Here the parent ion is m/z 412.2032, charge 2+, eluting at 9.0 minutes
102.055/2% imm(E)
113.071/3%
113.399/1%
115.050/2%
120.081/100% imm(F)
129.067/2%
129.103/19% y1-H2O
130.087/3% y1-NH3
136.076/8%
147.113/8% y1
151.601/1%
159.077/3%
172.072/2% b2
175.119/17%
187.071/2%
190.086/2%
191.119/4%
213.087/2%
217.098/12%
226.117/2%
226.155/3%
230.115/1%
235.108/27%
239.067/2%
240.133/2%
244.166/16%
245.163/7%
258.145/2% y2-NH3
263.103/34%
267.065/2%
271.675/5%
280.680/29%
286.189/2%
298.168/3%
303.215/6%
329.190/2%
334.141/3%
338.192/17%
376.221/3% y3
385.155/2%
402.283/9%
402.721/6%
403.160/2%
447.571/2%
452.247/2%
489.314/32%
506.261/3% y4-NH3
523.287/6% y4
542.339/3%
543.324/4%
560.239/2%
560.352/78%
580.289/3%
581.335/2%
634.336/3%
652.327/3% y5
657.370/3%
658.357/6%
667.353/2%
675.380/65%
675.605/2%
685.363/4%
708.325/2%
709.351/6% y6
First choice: NGEFTQK, probability 99%
Modified residues: none | Elemental formula: C35H54N10O13 | Bonds covered: 5 of 6 | Source protein: Zinc-dependent metalloprotease (Celly_1656, F0RAS4) | Taxon: Cellulophaga lytica | Neutral mass: 822.392 Da | Residues whose order the peaks leave open: T5-Q6
Probable second peptide in the scan: FDASVKR/2 at m/z 411.73, with y1 175.119, b2 263.103, y2 303.215, b3 334.141, y3 402.283, y4 489.314, y5 560.352, y6 675.380

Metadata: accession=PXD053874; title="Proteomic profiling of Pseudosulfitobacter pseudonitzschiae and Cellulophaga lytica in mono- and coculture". Organisms in this study: Cellulophaga lytica and Pseudosulfitobacter pseudonitzschiae. The sample: material: cells from agar colonies; medium: RMAR agar (1.2% agar). Proteins were cut into peptides with trypsin. Spectra were recorded on Orbitrap Exploris 480 using HCD fragmentation.